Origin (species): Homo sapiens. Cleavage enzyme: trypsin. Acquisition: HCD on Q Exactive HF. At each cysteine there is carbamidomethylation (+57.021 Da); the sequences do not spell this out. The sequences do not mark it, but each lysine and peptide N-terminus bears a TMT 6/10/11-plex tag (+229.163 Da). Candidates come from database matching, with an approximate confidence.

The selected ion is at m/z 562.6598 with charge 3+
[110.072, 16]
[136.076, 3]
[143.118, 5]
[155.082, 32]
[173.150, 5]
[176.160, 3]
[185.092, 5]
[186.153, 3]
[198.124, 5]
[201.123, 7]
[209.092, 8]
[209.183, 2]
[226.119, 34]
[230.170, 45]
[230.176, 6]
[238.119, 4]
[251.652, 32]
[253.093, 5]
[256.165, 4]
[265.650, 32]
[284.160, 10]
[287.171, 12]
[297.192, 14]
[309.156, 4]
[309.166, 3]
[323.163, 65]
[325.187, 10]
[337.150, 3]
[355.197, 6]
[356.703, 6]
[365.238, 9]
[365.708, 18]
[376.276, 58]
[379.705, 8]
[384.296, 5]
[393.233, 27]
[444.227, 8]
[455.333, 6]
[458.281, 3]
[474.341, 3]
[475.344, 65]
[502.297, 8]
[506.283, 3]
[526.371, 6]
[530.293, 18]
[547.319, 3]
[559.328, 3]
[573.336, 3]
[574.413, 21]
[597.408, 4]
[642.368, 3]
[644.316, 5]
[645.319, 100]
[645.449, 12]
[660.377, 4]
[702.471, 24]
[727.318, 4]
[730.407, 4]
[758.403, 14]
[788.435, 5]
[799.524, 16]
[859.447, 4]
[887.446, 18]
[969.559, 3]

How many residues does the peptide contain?
11 residues in total.

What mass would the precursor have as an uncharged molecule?
1684.958 Da; that is (m/z − 1.00728) times 3.

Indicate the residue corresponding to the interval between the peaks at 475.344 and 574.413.
The gap is 99.069, which matches valine (V), residue mass 99.068.

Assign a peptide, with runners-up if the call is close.
1. YHDIEPGAVVK (confidence 0.99)

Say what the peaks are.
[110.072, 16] H immonium
[136.076, 3] Y immonium
[143.118, 5] n/a
[155.082, 32] internal PG
[173.150, 5] n/a
[176.160, 3] n/a
[185.092, 5] n/a
[186.153, 3] n/a
[198.124, 5] n/a
[201.123, 7] n/a
[209.092, 8] n/a
[209.183, 2] n/a
[226.119, 34] internal PGA
[230.170, 45] cleaved tag
[230.176, 6] n/a
[238.119, 4] n/a
[251.652, 32] n/a
[253.093, 5] internal HD
[256.165, 4] n/a
[265.650, 32] b2²⁺
[284.160, 10] n/a
[287.171, 12] n/a
[297.192, 14] n/a
[309.156, 4] n/a
[309.166, 3] n/a
[323.163, 65] b3²⁺
[325.187, 10] internal PGAV
[337.150, 3] n/a
[355.197, 6] n/a
[356.703, 6] n/a
[365.238, 9] a1
[365.708, 18] n/a
[376.276, 58] y1
[379.705, 8] b4²⁺
[384.296, 5] n/a
[393.233, 27] b1
[444.227, 8] b5²⁺
[455.333, 6] n/a
[458.281, 3] n/a
[474.341, 3] n/a
[475.344, 65] y2
[502.297, 8] a2
[506.283, 3] n/a
[526.371, 6] n/a
[530.293, 18] b2
[547.319, 3] n/a
[559.328, 3] n/a
[573.336, 3] n/a
[574.413, 21] y3
[597.408, 4] n/a
[642.368, 3] n/a
[644.316, 5] n/a
[645.319, 100] b3
[645.449, 12] y4
[660.377, 4] n/a
[702.471, 24] y5
[727.318, 4] n/a
[730.407, 4] a4
[758.403, 14] b4
[788.435, 5] n/a
[799.524, 16] y6
[859.447, 4] a5
[887.446, 18] b5
[969.559, 3] n/a

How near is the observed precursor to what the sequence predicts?
+1.3 ppm, based on a calculated m/z of 562.6591.

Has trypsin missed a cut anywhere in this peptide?
No missed sites.

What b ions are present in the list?
b1, b2, b3, b4 and b5.

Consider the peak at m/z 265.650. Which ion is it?
The m/z 265.650 peak is b2²⁺, meaning the first 2 residues (YH), charge 2+.